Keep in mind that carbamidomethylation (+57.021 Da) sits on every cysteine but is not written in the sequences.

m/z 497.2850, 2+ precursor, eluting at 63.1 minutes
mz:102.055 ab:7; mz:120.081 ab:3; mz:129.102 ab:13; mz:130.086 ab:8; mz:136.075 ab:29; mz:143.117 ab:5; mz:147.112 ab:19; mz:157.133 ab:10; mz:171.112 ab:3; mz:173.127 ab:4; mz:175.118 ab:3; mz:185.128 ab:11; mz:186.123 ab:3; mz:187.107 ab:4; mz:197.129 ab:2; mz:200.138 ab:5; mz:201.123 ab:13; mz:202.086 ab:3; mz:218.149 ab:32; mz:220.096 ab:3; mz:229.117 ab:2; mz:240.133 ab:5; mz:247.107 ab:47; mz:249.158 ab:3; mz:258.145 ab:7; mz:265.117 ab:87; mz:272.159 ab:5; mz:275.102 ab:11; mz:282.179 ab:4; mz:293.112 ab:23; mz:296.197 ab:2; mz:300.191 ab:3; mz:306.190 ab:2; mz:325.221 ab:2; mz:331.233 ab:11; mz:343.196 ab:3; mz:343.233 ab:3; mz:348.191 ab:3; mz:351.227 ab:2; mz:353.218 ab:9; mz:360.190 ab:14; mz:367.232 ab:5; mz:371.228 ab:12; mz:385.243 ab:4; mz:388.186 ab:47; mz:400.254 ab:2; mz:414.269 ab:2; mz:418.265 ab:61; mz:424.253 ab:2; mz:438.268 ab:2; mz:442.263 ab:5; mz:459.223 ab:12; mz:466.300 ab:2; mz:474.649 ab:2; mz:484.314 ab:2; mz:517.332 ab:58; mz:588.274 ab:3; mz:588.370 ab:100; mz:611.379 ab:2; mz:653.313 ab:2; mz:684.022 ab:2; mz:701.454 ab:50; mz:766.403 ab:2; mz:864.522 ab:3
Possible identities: {"EYLAVSLAK": 0.99}
Elemental formula: C46H76N10O14; Theoretical neutral mass: 992.5542 Da; Mass error: +1.2 ppm; Bonds covered: 8 of 8; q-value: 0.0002; Observed mass: 992.555 Da; Order not shown by the fragments: none
Annotation:
102.055 a1
129.102 y1-H2O
130.086 y1-NH3
136.075 Imm-Y
143.117 int. AV-CO
147.112 y1
157.133 int. LA-CO
171.112 int. AV
185.128 int. LA
187.107 int. VS
200.138 y2-H2O
201.123 y2-NH3
218.149 y2
240.133 int. AVS-H2O
258.145 int. AVS
265.117 a2
272.159 int. SLA
275.102 b2-H2O
282.179 int. VSL-H2O
293.112 b2
300.191 int. VSL
331.233 y3
348.191 int. YLA
351.227 y7++
371.228 int. LAVS
388.186 b3-H2O
400.254 y4-H2O
418.265 y4
424.253 y8-NH3++
459.223 b4-H2O
517.332 y5
588.370 y6
701.454 y7
864.522 y8

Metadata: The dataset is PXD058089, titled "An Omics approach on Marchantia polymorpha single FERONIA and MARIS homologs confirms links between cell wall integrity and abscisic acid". The sample was prepared from Marchantia polymorpha. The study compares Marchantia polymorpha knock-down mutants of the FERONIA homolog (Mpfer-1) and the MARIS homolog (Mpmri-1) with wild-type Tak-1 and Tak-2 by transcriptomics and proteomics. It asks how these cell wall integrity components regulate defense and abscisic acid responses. Sample details: run type: fraction series; material: thallus with rhizoids; pooled conditions: Tak-1, Tak-2, Mpfer-1, Mpmri-1; extract: strong cation exchange fractionation; fraction: SCX fraction 5. Proteolytic enzyme: trypsin. Instrument: Q Exactive Plus; fragmentation: HCD.